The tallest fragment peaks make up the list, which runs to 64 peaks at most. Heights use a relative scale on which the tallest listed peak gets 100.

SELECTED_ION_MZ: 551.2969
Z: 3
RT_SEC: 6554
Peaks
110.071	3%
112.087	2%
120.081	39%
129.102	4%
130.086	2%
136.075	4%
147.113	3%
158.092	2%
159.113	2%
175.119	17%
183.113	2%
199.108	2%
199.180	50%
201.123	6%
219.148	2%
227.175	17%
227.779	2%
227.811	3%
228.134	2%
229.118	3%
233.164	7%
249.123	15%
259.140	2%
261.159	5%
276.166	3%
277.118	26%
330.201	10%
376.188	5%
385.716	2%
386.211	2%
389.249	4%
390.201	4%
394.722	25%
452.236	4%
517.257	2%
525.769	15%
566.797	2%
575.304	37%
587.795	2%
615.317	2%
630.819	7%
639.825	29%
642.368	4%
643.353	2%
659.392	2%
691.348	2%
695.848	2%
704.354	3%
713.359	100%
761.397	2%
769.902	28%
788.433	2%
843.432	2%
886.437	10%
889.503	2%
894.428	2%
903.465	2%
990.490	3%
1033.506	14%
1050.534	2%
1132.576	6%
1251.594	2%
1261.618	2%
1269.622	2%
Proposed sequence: ILFEVFDENRLTR
Conf.: 50%
Other candidates: LLFEVFDENRLTR (confidence 50%)
I/L variants: identical fragment masses.
Ions assigned for the first candidate: [(112.087, "R-NH3 immonium"), (120.081, "F immonium"), (158.092, "y1-NH3"), (175.119, "y1"), (199.180, "a2"), (201.123, "int(EV-CO)"), (227.175, "b2"), (229.118, "int(EV)"), (233.164, "int(LF-CO)"), (249.123, "int(FE-CO)"), (259.140, "y2-NH3"), (261.159, "int(LF)"), (276.166, "y2"), (277.118, "int(FE)"), (330.201, "y5++"), (376.188, "int(FEV)"), (385.716, "y6-H2O++"), (386.211, "y6-NH3++"), (389.249, "y3"), (390.201, "int(LFE)"), (394.722, "y6++"), (452.236, "y7++"), (517.257, "y8-NH3++"), (525.769, "y8++"), (575.304, "y9++"), (630.819, "y10-H2O++"), (639.825, "y10++"), (642.368, "y5-NH3"), (659.392, "y5"), (704.354, "y11-H2O++"), (713.359, "y11++"), (769.902, "y12++"), (788.433, "y6"), (886.437, "y7-NH3"), (903.465, "y7"), (1033.506, "y8-NH3"), (1050.534, "y8"), (1132.576, "y9-NH3"), (1261.618, "y10-NH3")]

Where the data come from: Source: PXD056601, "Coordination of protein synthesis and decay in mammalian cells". Sample source (organism): Mus musculus. Proteins were digested with trypsin. These are HCD spectra acquired on Orbitrap Exploris 480.